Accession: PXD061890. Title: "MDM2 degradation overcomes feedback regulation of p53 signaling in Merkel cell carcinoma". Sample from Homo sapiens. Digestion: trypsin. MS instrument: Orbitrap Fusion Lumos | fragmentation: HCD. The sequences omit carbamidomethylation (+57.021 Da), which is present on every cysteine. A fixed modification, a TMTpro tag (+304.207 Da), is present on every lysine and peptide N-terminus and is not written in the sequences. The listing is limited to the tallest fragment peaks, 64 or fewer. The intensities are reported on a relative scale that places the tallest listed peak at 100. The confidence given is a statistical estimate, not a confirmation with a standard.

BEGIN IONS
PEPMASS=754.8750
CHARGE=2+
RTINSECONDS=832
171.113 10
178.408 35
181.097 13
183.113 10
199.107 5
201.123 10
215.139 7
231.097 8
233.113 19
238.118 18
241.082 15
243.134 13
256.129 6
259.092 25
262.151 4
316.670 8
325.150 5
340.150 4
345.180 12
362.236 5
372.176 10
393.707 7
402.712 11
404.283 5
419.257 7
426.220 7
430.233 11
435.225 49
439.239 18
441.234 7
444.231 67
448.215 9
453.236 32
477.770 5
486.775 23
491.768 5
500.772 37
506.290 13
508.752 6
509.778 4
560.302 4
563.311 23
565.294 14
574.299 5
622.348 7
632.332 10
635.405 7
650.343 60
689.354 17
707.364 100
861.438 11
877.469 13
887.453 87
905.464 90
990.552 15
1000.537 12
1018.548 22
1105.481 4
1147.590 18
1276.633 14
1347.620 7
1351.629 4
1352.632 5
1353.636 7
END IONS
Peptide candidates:
  GGSGSGPTIEEVD	very strong, 99%
Mods: only the fixed ones | Molecular formula: C56[13C]7H102N14[15N]2O26 | Theoretical neutral mass: 1507.7327 Da | Error: +1.8 ppm | Source protein: Heat shock 70 kDa protein 1A (HSPA1A, P0DMV8) | Residues: 629-641 | Protein's organism: Homo sapiens | Order not shown by the fragments: P7-T8, V12-D13
Peak assignments: 233.11 = y2; 362.24 = b1; 419.26 = b2; 506.29 = b3; 563.31 = b4; 650.34 = b5; 707.36 = b6; 905.46 = b8; 1018.55 = b9; 1147.59 = b10; 1276.63 = b11; 632.33 = b5-H2O; 689.35 = b6-H2O; 887.45 = b8-H2O; 1000.54 = b9-H2O; 622.35 = a5; 877.47 = a8; 990.55 = a9; 171.11 = internal PT-CO; 181.10 = internal PT-H2O; 199.11 = internal PT; 215.14 = internal TI; 231.10 = internal EE-CO; 238.12 = internal GPT-H2O; 241.08 = internal EE-H2O; 243.13 = internal IE; 256.13 = internal GPT; 259.09 = internal EE; 372.18 = internal IEE; 441.23 = internal PTIE